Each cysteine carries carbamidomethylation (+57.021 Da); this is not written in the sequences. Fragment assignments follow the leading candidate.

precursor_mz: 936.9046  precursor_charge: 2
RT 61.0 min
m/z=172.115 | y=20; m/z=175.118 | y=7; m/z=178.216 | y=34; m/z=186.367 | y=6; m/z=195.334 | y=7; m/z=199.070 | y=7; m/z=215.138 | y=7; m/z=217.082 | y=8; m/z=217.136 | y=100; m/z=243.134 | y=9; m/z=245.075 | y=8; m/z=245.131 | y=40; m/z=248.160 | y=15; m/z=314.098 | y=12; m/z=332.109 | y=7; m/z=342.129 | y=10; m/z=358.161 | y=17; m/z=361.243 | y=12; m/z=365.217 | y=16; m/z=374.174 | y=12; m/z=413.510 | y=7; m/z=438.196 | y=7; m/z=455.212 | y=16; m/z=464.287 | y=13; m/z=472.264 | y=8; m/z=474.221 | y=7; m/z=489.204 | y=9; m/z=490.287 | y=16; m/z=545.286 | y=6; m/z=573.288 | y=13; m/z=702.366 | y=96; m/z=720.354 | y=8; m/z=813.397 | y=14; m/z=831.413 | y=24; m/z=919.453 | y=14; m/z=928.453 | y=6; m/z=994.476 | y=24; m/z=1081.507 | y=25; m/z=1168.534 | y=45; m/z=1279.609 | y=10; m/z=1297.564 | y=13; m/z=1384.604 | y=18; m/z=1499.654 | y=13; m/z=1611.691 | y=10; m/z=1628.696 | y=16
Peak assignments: 248.160 is y2+, 361.243 is y3+, 490.287 is y4+, 702.366 is y6+, 831.413 is y7+, 994.476 is y8+, 1081.507 is y9+, 1168.534 is y10+, 1297.564 is y11+, 1384.604 is y12+, 1499.654 is y13+, 1628.696 is y14+, 245.131 is b2+, 374.174 is b3+, 489.204 is b4+, 813.397 is y7-H2O+, 217.136 is a2+, 199.070 is internal-SE-H2O, 215.138 is internal-LT, 217.082 is internal-SE, 243.134 is internal-LE, 245.075 is internal-ED, 314.098 is internal-EDS-H2O, 332.109 is internal-EDS, 342.129 is internal-EPD, 358.161 is internal-LED, 455.212 is internal-PDEL
Candidate sequences:
1. MLEDSESSYEPDELTK (very high)
Formula: C78H121N17O34S
Matched intensity: 75%
Bond coverage: 12 of 15
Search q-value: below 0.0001
Organism: Homo sapiens
Order not fixed by the main ion series: M1-L2, P11-D12, T15-K16

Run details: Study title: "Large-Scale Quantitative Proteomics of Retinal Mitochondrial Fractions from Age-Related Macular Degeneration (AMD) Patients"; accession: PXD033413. Sample source (organism): Homo sapiens. Sample conditions: material: retinal pigment epithelium, organelle-enriched fraction; clinical group: early AMD (Minnesota Grading System stage 2). Digestion protease: trypsin. Note that the instrument was Orbitrap Fusion Lumos.